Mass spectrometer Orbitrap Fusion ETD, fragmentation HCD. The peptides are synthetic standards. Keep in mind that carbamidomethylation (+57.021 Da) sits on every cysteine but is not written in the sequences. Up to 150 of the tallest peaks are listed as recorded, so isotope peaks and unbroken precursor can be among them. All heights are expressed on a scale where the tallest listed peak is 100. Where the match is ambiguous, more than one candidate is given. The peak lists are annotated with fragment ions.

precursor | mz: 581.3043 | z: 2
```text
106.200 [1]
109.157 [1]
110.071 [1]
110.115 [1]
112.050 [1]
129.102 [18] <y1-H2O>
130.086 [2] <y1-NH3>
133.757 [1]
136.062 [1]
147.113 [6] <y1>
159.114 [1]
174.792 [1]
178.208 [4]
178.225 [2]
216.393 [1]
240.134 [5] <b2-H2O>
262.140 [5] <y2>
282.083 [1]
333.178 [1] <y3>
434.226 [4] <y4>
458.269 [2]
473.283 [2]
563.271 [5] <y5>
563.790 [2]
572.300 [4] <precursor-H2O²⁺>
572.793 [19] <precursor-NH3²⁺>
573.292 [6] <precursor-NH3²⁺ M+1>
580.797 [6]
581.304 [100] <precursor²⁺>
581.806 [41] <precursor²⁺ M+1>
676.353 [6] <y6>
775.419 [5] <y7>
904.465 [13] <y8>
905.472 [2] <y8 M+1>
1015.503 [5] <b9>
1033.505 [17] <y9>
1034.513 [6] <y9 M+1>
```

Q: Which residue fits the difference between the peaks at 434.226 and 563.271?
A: Gap: 129.045 | Match: glutamate (E) | Residue mass: 129.043

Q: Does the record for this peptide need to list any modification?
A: None to report.

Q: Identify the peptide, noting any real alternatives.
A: KEEVLETADK (confidence 99%)

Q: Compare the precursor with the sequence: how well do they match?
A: Error in ppm: +1.3 (calculated m/z 581.3035).

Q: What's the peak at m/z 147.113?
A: m/z 147.113 = y1; the last residue (K), charge 1+.